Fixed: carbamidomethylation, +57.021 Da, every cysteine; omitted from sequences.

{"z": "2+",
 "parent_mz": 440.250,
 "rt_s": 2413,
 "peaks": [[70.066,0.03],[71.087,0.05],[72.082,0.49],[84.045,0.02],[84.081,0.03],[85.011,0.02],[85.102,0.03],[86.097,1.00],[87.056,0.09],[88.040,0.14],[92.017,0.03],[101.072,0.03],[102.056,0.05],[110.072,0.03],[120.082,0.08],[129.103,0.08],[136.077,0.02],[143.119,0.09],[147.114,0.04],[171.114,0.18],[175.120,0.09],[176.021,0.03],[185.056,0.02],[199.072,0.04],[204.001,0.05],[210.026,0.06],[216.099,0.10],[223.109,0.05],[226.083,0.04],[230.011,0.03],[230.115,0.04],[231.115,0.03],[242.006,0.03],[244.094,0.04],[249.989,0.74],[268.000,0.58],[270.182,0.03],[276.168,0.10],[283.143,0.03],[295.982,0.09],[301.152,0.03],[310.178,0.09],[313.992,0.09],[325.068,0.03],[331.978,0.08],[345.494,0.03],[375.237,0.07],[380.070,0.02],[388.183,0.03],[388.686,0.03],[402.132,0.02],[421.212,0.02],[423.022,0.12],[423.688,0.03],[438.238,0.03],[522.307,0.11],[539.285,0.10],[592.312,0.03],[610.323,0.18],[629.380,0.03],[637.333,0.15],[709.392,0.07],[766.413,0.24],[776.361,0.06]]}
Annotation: 147.114 [y(1) +K], 310.178 [y(2) +Y], 438.238 [y(3) +Q], 539.285 [y(4) +T], 610.323 [y(5) +A], 709.392 [y(6) +V], 766.413 [y(7) +G], 171.114 [b(2) +LG], 270.182 [b(3) +V], 129.103 [y(1)-H2O], 421.212 [y(3)-NH3], 592.312 [y(5)-H2O], 143.119 [a(2)], 230.115 [int TQ], 283.143 [int ATQ-H2O], 301.152 [int ATQ], 72.082 [imm. V], 84.045 [imm. Q-NH3], 84.081 [imm. K-NH3], 86.097 [imm. L/I], 101.072 [imm. Q], 136.077 [imm. Y]
Assignment: LGVATQYK, highly likely, 90%; IGVATQYK, less likely, 10%
PTMs: none; Formula: C40H66N10O12; Matched intensity: 45%; Bonds covered: 7 of 7; Measured neutral mass: 878.485 Da; Order taken from the database: none

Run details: Peptides were generated by digestion with trypsin. Acquisition instrument: Q Exactive.